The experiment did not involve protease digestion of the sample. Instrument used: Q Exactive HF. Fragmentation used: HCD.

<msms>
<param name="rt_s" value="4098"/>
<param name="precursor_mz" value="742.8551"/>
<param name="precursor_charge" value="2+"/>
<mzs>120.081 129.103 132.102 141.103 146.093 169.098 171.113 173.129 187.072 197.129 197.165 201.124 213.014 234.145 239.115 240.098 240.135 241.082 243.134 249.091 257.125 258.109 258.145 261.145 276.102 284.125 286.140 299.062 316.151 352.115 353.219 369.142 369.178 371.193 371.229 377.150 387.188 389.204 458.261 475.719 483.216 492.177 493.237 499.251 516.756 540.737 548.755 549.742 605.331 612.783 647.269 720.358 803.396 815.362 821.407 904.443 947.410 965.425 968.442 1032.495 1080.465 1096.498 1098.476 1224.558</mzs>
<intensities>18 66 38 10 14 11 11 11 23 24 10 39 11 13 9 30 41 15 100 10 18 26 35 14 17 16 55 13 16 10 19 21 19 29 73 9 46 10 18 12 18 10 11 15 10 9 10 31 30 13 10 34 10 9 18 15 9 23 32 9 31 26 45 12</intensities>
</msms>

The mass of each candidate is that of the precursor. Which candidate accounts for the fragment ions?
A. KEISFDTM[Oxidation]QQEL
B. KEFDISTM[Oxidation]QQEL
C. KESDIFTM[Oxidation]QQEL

Result: A, KEISFDTM[Oxidation]QQEL.

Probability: 99%
Fragment ions: 120.081 [imm. F] | 132.102 [y1] | 173.129 [int IS-CO] | 201.124 [int IS] | 240.098 [int QE-H2O] | 240.135 [b2-H2O] | 243.134 [y2-H2O] | 249.091 [int TM[Oxidation]] | 257.125 [int QQ] | 258.109 [int QE] | 258.145 [b2] | 261.145 [y2] | 276.102 [int M[Oxidation]Q] | 353.219 [b3-H2O] | 371.193 [y3-H2O] | 371.229 [b3] | 377.150 [int TM[Oxidation]Q] | 389.204 [y3] | 458.261 [b4] | 475.719 [b8-H2O++] | 492.177 [int DTM[Oxidation]Q] | 499.251 [y4-H2O] | 548.755 [b9++] | 605.331 [b5] | 612.783 [b10++] | 647.269 [y5-NH3] | 720.358 [b6] | 803.396 [b7-H2O] | 821.407 [b7] | 904.443 [b8-CH4SO] | 968.442 [b8] | 1032.495 [b9-CH4SO] | 1096.498 [b9] | 1224.558 [b10]